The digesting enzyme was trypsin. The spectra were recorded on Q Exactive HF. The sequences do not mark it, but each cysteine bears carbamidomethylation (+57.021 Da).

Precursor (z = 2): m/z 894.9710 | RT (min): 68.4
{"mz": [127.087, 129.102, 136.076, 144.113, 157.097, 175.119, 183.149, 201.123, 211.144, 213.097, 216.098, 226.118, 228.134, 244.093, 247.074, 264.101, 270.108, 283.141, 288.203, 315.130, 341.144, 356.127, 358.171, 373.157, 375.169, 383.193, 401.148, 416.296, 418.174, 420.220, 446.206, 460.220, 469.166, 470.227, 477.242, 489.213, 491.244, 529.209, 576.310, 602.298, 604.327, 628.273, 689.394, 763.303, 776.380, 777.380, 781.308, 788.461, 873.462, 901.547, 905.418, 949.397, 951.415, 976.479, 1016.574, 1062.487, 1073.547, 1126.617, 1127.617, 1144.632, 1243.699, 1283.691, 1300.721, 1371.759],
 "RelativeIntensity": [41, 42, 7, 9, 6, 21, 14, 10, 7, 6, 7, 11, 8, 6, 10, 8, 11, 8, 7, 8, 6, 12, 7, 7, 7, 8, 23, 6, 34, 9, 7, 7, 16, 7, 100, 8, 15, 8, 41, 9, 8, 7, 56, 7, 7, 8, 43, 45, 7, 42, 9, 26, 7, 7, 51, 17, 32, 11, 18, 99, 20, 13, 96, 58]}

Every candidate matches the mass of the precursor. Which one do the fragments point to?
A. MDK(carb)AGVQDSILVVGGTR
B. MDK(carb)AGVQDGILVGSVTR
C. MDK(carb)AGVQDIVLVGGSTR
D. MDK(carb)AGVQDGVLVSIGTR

Candidate C, MDK(carb)AGVQDIVLVGGSTR. Matched ions (b and y): 10 for A, 10 for B, 15 for C and 10 for D.

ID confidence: 0.90
Assignments: {"129.10": "internal-GV-CO", "157.10": "internal-GV", "175.12": "y1", "216.10": "internal-QD-CO", "228.13": "internal-VQ", "244.09": "internal-QD", "247.07": "b2", "358.17": "internal-DK(carb)A", "401.15": "b3-NH3", "418.17": "b3", "420.22": "y4", "460.22": "y5-NH3", "477.24": "y5", "489.21": "b4", "529.21": "b5-NH3", "576.31": "y6", "628.27": "b6-NH3", "689.39": "y7", "788.46": "y8", "901.55": "y9", "1016.57": "y10", "1126.62": "y11-H2O", "1144.63": "y11", "1243.70": "y12", "1283.69": "y13-NH3", "1300.72": "y13", "1371.76": "y14"}